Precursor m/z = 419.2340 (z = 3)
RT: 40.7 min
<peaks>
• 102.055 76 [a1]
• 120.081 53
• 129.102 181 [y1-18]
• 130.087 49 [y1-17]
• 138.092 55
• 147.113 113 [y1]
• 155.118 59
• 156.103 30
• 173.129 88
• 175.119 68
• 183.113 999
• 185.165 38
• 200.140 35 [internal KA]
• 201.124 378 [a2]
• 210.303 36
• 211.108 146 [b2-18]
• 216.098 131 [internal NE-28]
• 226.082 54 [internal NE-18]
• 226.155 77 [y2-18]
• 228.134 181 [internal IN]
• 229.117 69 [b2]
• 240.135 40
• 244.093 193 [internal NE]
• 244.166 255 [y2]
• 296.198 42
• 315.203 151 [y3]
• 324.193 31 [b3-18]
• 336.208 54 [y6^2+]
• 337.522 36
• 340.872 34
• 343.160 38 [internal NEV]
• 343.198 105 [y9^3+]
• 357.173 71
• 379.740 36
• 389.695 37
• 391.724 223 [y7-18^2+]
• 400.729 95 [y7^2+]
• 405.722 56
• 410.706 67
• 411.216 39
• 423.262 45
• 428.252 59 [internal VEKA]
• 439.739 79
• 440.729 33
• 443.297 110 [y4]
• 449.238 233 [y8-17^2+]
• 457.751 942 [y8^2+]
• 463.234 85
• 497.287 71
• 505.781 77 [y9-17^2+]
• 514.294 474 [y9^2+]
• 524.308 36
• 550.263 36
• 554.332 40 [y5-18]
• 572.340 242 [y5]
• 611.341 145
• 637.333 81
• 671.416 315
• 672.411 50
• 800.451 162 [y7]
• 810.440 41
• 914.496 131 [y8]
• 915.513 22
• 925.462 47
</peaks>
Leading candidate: EVINEVEKAPK
Conf.: secure, 99%
Modifications: none
Chemical formula: C55H94N14O19
Calculated monoisotopic mass: 1254.6820 Da
Error: -1.4 ppm
Backbone bonds with an ion: 9 of 10
Order not fixed by the main ion series: E1-V2

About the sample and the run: This one is from Homo sapiens. The study examines how HER2-positive BT-474 breast cancer cells respond to the kinase inhibitor lapatinib and how kinome reprogramming and signalling rewiring arise in an established lapatinib-resistant cell line model. Proteome, kinome and phosphoproteome were profiled by mass spectrometry in three biological replicates. Digestion was done with trypsin. Fragmentation by HCD.